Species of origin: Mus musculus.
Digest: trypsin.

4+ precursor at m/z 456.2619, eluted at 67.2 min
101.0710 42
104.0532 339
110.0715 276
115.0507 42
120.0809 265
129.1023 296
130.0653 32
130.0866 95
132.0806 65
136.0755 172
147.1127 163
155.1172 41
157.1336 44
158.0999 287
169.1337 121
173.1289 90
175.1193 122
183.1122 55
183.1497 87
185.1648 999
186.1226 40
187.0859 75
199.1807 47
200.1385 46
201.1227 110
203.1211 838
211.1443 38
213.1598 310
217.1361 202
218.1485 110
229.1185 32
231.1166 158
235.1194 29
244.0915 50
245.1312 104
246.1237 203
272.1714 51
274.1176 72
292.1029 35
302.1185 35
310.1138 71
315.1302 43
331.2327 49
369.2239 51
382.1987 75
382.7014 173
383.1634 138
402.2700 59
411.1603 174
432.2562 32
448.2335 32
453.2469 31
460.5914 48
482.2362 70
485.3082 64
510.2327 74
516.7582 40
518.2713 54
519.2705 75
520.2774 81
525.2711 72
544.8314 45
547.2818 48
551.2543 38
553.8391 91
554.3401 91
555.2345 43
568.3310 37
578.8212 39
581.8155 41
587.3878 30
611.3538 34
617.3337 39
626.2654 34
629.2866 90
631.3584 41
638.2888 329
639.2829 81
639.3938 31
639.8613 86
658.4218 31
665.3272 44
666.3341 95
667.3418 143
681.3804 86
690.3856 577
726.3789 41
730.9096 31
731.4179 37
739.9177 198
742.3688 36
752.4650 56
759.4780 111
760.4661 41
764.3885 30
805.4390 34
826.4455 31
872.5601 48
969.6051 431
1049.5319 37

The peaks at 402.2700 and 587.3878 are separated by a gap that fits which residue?
Delta = 185.1178; match: lysine (K) with carbamidomethylation (residue mass 185.1164).

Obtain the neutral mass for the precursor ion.
In daltons, 1821.018, from (m/z − 1.00728) × 4.

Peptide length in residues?
A total of 17 residues.

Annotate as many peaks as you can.
y1 +K	147.1127
y2 +A	218.1485
y3 +I	331.2327
y4 +A	402.2700
y5 +K[Carbamidomethyl]	587.3878
y6 +A	658.4218
y7 +T	759.4780
y8 +I	872.5601
y9 +P	969.6051
y9^2+	485.3082
y10^2+ +H	553.8391
y11^2+ +D	611.3538
y12^2+ +G	639.8613
y13^2+ +T	690.3856
y13^3+	460.5914
y14^2+ +V	739.9177
y15^2+ +M	805.4390
b2 +VI	213.1598
y1-18	129.1023
y1-17	130.0866
y2-18	200.1385
y2-17	201.1227
y10-18^2+	544.8314
y12-17^2+	631.3584
y13-18^2+	681.3804
y14-18^2+	730.9096
a2	185.1648
int PI-28	183.1497
int MV-28	203.1211
int PI	211.1443
int IM-28	217.1361
int MV	231.1166
int HP	235.1194
int IM	245.1312
int GDH	310.1138
int TGDH	411.1603
Imm-M	104.0532
Imm-H	110.0715
y10^2+ M+1	554.3401
y14-18^2+ M+1	731.4179

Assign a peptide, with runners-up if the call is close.
VIMVTGDHPITAK[Carbamidomethyl]AIAK (good)

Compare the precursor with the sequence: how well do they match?
Error in ppm: +0.1 (calculated m/z 456.2618).

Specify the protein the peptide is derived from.
Sodium/potassium-transporting ATPase subunit alpha-1 (Atp1a1, Q8VDN2), residues 613 to 629 (other genes whose proteins hold it: 4).

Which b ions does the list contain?
b2.